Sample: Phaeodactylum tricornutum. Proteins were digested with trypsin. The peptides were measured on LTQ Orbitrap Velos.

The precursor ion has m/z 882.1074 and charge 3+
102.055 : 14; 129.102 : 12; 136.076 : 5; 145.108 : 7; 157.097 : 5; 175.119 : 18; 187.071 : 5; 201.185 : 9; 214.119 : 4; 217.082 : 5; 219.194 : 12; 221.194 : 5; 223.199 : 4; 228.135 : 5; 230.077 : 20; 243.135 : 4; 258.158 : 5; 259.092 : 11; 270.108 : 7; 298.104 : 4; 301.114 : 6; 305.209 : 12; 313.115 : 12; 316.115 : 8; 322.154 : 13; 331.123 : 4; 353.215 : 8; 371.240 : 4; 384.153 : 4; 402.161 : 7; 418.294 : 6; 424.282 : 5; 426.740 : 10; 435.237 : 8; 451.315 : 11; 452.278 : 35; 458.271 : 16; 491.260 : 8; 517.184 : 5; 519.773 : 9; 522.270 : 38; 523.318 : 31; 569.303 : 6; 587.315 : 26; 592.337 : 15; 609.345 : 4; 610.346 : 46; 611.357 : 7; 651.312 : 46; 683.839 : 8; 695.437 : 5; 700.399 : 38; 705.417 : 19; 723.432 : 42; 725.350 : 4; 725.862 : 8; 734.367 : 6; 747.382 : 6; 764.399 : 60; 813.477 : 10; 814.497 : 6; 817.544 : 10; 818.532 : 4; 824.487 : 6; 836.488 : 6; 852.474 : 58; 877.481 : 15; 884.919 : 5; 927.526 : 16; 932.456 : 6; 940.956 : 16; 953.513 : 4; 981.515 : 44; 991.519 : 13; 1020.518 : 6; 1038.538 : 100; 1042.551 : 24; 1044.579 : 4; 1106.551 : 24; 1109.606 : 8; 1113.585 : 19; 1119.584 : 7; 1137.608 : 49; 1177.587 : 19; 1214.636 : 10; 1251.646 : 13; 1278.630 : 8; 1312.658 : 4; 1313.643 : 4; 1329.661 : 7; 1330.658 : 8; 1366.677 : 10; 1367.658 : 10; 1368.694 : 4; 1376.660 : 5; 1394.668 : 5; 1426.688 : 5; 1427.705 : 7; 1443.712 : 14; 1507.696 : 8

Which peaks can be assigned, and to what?
175.119 [y1] | 322.154 [y2] | 435.237 [y3] | 522.270 [y4] | 651.312 [y5] | 764.399 [y6] | 877.481 [y7] | 991.519 [y8] | 1106.551 [y9] | 1177.587 [y10] | 1278.630 [y11] | 1507.696 [y13] | 452.278 [b1] | 523.318 [b2] | 610.346 [b3] | 723.432 [b4] | 852.474 [b5] | 981.515 [b6] | 1038.538 [b7] | 1137.608 [b8] | 1251.646 [b9] | 1366.677 [b10] | 258.158 [y2-CH4SO] | 371.240 [y3-CH4SO] | 458.271 [y4-CH4SO] | 587.315 [y5-CH4SO] | 700.399 [y6-CH4SO] | 813.477 [y7-CH4SO] | 927.526 [y8-CH4SO] | 1042.551 [y9-CH4SO] | 1113.585 [y10-CH4SO] | 1214.636 [y11-CH4SO] | 1329.661 [y12-CH4SO] | 1443.712 [y13-CH4SO] | 592.337 [b3-H2O] | 705.417 [b4-H2O] | 1020.518 [b7-H2O] | 1119.584 [b8-H2O] | 424.282 [a1] | 695.437 [a4] | 1109.606 [a8] | 129.102 [internal-GV-CO] | 157.097 [internal-GV] | 187.071 [internal-EG] | 214.119 [internal-VN] | 217.082 [internal-DT] | 228.135 [internal-NL] | 230.077 [internal-ND] | 243.135 [internal-IE] | 259.092 [internal-EE] | 298.104 [internal-EEG-H2O] | 301.114 [internal-ADN] | 313.115 [internal-NDT-H2O] | 316.115 [internal-EEG] | 331.123 [internal-NDT] | 402.161 [internal-NDTA] | 102.055 [immonium E] | 1330.658 [y12-CH4SO isotope]

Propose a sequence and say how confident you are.
1. [+304.2054]-FASIEEGVNDTADNLLESIM[+15.9949]R - very strong